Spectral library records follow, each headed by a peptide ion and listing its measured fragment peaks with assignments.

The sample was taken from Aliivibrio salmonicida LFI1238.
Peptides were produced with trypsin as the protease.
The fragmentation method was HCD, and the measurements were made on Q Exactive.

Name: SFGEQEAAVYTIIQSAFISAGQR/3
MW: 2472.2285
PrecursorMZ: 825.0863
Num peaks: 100
171.113 16
173.128 18 IS-CO internal
175.119 27 y1
183.149 13
185.128 11
185.165 17
187.071 9 GE internal
187.107 10
187.144 10 TI-CO internal
193.097 13
197.128 11 TI-H2O internal
198.087 12 QS-H2O internal
199.072 7
199.108 13
199.180 14 II-CO internal
201.123 15 IS internal
207.113 32 a2
211.144 14
213.160 10
215.103 7
215.139 13 TI internal
216.098 14 QS internal
217.082 10
226.118 8
227.102 33
227.175 8 II internal
228.134 7
229.118 10
233.165 12 FI-CO internal
235.107 17 b2
240.097 9 EQ-H2O internal
242.150 21 IQ internal
243.134 7
244.093 10
245.077 11
247.108 16
258.108 16 EQ internal
260.197 12
261.158 7 FI internal
269.124 7
284.197 8
292.129 6 b3
300.155 10
310.212 13
311.172 11
314.133 9
322.188 25
326.171 11
329.146 6 QEA internal
336.119 8
346.176 8
355.234 6
357.176 8
360.198 20 y3
393.249 7
421.244 15
431.236 23 y4
440.215 10
461.245 11
464.286 11
518.268 100 y5
534.327 8
579.205 37
583.260 7
617.337 22
631.352 40 y6
639.804 10
650.424 6
664.290 8
664.366 13
692.290 16
730.424 16
749.488 7
763.435 7
778.420 63 y7
802.333 13 b8-H2O
820.346 16 b8
843.505 13
849.457 30 y8
850.463 32 y8 M+1
897.410 7
901.404 9 b9-H2O
918.468 20
919.415 19 b9
919.483 8
936.490 65 y9
1032.506 9
1046.540 8 y10-H2O
1047.528 14 y10-NH3
1064.549 46 y10
1082.476 7 b10
1159.646 7
1160.655 7
1165.513 13 b11-H2O
1177.635 24 y11
1183.527 7 b11
1199.595 7
1200.599 7
1278.602 7 b12-H2O
1357.676 20
Assignment confidence: very strong

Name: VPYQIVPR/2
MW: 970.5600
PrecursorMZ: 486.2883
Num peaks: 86
69.071 2
70.066 92 immonium P
72.081 55 immonium V
74.061 7
84.045 8 immonium Q-NH3
84.081 14
86.097 100 immonium L/I
87.056 2
88.040 2
89.072 2
92.176 2
98.061 2
101.071 11 immonium Q
102.055 5
110.072 10
112.087 2 immonium R-NH3
115.087 2
119.049 2
120.081 12
126.055 3
129.066 3
129.102 21
130.086 5
136.076 41 immonium Y
143.118 4
147.044 2
147.113 6
157.133 4
158.093 3 y1-NH3
159.077 2
169.133 20 a2
171.113 3
171.149 1
173.128 5
175.119 12 y1
178.087 1
181.097 4
183.149 3
185.165 6 IV-CO internal
186.124 2
187.144 7
197.129 18 b2
201.123 5
213.160 1 IV internal
215.139 9
216.098 1
223.108 5
226.119 2
229.119 2
233.128 39 PY-CO internal
243.133 4
244.130 2
255.145 5 y2-NH3
257.161 1
260.197 2
261.123 21 PY internal
261.156 2
272.172 16 y2
274.187 8
275.103 2
288.203 1
292.129 7 YQ internal
297.689 4
298.679 3
360.193 2 b3
371.201 1
371.240 11 y3
388.227 2 y6 2+
389.182 12 PYQ internal
405.212 1 YQI internal
421.205 1
428.240 2 y7-NH3 2+
436.753 32 y7 2+
475.288 2
484.324 22 y4
488.252 2 b4
499.298 3
502.269 2 PYQI internal
560.302 1
594.374 2
595.358 3 y5-NH3
596.353 3
612.383 23 y5
729.426 2
775.445 13 y6
872.501 3 y7
Assignment confidence: very strong